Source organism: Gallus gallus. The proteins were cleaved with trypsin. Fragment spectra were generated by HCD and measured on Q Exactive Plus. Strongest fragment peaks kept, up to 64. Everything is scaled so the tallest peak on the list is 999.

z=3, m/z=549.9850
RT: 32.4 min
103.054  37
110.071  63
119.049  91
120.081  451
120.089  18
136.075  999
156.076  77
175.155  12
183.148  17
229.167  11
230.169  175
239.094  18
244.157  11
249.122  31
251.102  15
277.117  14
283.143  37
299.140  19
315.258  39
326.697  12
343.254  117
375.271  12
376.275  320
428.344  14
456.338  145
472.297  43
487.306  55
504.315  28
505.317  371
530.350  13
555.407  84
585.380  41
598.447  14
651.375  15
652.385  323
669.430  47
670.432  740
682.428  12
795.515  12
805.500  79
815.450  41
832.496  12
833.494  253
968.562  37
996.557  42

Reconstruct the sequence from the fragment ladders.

The precursor has m/z 549.9850 and charge 3+, which gives a neutral mass of 1646.933 Da.

y fragments, read from the C-terminus, starting with one water and one proton (19.018):
y1 376.275: +357.257 = K(+229.16)
y2 505.317: +129.042 = E
y3 652.385: +147.068 = F
y4 815.450: +163.065 = Y
Intact peptide (MH+) less the final y ion: 832.49 = a gap, left open

Take a proton (1.007) as the start and read the b series from the N-terminus:
b1 343.254: +342.247 = L/I with the terminal +229.16
b2 456.338: +113.084 = L/I
b3 555.407: +99.069 = V
b4 670.432: +115.025 = D
b5 833.494: +163.062 = Y
b6 996.557: +163.063 = Y
From the final b ion to the full peptide (MH+, water subtracted): 633.37 = a gap, left open

The peptide that matches is [TMT6plex]-LLVDYYFEK[TMT6plex], with a calculated mass of 1646.933 Da. Note that the steps do not separate L from I.

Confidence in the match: 0.99
Peak assignments:
376.28	y1
505.32	y2
652.39	y3
326.70	y3^2
815.45	y4
343.25	b1
456.34	b2
555.41	b3
670.43	b4
833.49	b5
996.56	b6
487.31	y2-18
244.16	y2-18^2
315.26	a1
428.34	a2
805.50	a5
968.56	a6
249.12	internal FE-28
277.12	internal FE
120.08	imm. F
136.08	imm. Y
230.17	cleaved tag